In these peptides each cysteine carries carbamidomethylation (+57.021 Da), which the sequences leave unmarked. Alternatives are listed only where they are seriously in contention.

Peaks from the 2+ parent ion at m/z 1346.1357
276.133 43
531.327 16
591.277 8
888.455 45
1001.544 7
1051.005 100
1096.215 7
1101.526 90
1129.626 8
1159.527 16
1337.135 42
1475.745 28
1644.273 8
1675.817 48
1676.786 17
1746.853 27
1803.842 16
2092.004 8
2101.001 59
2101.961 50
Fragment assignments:
531.327  y4
888.455  y8
1001.544  y9
1129.626  y10
1475.745  y13
1675.817  y15
1746.853  y16
2101.001  y19
1051.005  y19^2+
1101.526  y20^2+
276.133  b3
591.277  b6
1803.842  b17
1337.135  precursor-H2O^2+
Candidate: GFAVDTPEQAAEACDKIGGNEWVVK (0.90)
Modified residues: only the fixed ones; Chemical formula: C117H179N31O40S; Monoisotopic mass: 2690.2646 Da; Share of listed intensity explained: 83%; Bond coverage: 10 of 24; From protein: Succinate--CoA ligase [ADP-forming] subunit beta (sucC, Q88FB2); Organism: Pseudomonas putida; Residues whose order the peaks leave open: G1-A3, V4-D5, P7-Q9, A11-E12, A13-D15, G18-E21, W22-K25

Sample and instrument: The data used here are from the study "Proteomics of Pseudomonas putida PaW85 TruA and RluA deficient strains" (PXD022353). Organism: Pseudomonas putida KT2440. Recorded for this sample: strain: PaW85 (KT2440 isogenic); material: whole cells; genotype: rluA deletion; medium: M9 glucose + casamino acids; time: mid-log phase. Proteolytic enzyme: trypsin. Spectra were acquired on LTQ Orbitrap XL.